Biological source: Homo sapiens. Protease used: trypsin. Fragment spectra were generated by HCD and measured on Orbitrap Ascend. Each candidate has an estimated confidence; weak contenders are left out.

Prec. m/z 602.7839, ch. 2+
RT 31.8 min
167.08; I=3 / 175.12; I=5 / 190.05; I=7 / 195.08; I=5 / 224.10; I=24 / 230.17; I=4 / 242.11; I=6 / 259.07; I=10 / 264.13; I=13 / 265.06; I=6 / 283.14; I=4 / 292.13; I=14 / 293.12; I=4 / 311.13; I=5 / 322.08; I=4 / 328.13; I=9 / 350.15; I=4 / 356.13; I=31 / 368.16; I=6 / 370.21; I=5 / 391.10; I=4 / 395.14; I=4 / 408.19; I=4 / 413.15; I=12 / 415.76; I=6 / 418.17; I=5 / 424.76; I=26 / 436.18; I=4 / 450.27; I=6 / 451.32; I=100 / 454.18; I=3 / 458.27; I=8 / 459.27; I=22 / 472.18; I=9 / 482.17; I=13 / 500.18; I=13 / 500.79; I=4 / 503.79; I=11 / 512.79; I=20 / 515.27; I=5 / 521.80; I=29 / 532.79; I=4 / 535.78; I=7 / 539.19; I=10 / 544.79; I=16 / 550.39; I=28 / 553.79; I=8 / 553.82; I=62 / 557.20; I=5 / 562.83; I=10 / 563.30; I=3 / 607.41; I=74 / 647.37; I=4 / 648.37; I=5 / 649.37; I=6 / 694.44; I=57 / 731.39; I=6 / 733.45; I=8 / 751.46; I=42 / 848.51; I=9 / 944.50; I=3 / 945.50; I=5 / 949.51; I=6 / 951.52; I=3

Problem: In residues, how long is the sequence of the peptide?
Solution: Peptide length = 8 residues.

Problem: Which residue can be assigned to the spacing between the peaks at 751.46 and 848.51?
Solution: Between the peaks lies a gap of 97.05, matching proline (P), for which the residue mass is 97.05.

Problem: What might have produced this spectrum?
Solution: [Acetyl]-M[Oxidation]S[Phospho]PGSGVK[TMTpro] (confidence 99%)

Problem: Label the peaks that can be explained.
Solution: y1 = 451.32; y2 = 550.39; y3 = 607.41; y4 = 694.44; y5 = 751.46; y6 = 848.51; y6++ = 424.76; b1 = 190.05; y5-H2O = 733.45; y6-H2O++ = 415.76; y7-H3PO4++ = 459.27; b2-H3PO4 = 259.07; b3-H3PO4 = 356.13; b4-H3PO4 = 413.15; b5-H3PO4 = 500.18; b6-H3PO4 = 557.20; prec-H3PO4++ = 553.79; internal PGS-H2O = 224.10; internal PGS = 242.11; internal S[Phospho]P = 265.06; internal S[Phospho]PG = 322.08

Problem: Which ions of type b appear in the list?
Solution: b1.

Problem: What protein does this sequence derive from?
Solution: Centriole, cilia and spindle-associated protein (CCSAP, Q6IQ19), residues 1 to 8.

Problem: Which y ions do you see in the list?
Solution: y1, y2, y3, y4, y5 and y6.